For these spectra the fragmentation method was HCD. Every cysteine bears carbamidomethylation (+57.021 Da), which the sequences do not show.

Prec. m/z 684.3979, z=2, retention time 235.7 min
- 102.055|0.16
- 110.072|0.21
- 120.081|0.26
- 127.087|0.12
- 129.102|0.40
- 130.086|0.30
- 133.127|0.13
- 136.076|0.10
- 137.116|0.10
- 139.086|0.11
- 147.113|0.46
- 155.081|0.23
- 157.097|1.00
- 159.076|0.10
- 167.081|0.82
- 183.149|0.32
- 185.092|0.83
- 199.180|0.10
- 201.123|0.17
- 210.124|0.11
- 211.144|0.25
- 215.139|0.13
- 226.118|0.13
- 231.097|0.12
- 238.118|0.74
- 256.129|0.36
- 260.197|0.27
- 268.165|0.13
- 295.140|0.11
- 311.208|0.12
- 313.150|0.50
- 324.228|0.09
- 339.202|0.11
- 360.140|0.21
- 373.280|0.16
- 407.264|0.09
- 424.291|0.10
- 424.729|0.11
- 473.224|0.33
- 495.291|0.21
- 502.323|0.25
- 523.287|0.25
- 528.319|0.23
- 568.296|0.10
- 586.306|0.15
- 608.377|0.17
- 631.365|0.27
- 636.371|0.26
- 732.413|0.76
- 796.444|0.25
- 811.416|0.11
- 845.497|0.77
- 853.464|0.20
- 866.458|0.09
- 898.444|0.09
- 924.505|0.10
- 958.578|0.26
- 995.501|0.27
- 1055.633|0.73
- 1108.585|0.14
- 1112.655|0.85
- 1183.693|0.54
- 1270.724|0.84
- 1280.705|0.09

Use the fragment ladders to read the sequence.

The precursor at m/z 684.3979 with charge 2+ has a neutral mass of 1366.781 Da.

y series, reading in from the C-terminus, initial value water plus a proton (19.018):
y1 147.113: +128.095 = K
y2 260.197: +113.084 = L/I
y3 373.280: +113.083 = L/I
y4 502.323: +129.043 = E
y5 631.365: +129.042 = E
y6 732.413: +101.048 = T
y7 845.497: +113.084 = L/I
y8 958.578: +113.081 = L/I
y9 1055.633: +97.055 = P
y10 1112.655: +57.022 = G
y11 1183.693: +71.038 = A
y12 1270.724: +87.031 = S
Subtract the last y ion from the whole peptide (MH+): 97.06 = P

Reading the b ions from the N-terminus, with a proton (1.007) as the start:
b2 185.092: +184.085 = a gap that fits P + S (order open)
b3 256.129: +71.037 = A
b4 313.150: +57.021 = G
b6 523.287: +210.137 = a gap that fits L/I + P (order open)
b7 636.371: +113.084 = L/I
b9 866.458: +230.087 = a gap that fits E + T (order open)
b10 995.501: +129.043 = E
b11 1108.585: +113.084 = L/I
Step from the last b ion to MH+ less water: 241.19 = a gap that fits K + L/I (order open)

PSAGPLLTEELIK, calculated mass 1366.771 Da, is the peptide that was matched. The steps do not tell L from I, so the letters chosen there are not shown by the ladders.

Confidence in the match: 0.99
Peaks accounted for: 102.06 -> immonium E | 127.09 -> internal-GP-CO | 129.10 -> y1-H2O | 130.09 -> y1-NH3 | 147.11 -> y1 | 155.08 -> internal-GP | 157.10 -> a2 | 159.08 -> internal-SA | 167.08 -> b2-H2O | 183.15 -> internal-PL-CO | 185.09 -> b2 | 211.14 -> internal-PL | 215.14 -> internal-LT | 226.12 -> internal-AGP | 231.10 -> internal-TE | 238.12 -> b3-H2O | 256.13 -> b3 | 260.20 -> y2 | 268.17 -> internal-GPL | 295.14 -> b4-H2O | 313.15 -> b4 | 324.23 -> internal-PLL | 339.20 -> internal-AGPL | 360.14 -> internal-TEE | 373.28 -> y3 | 473.22 -> internal-LTEE | 495.29 -> a6 | 502.32 -> y4 | 523.29 -> b6 | 528.32 -> y9++ | 608.38 -> a7 | 631.37 -> y5 | 636.37 -> b7 | 732.41 -> y6 | 845.50 -> y7 | 866.46 -> b9 | 958.58 -> y8 | 995.50 -> b10 | 1055.63 -> y9 | 1108.59 -> b11 | 1112.66 -> y10 | 1183.69 -> y11 | 1270.72 -> y12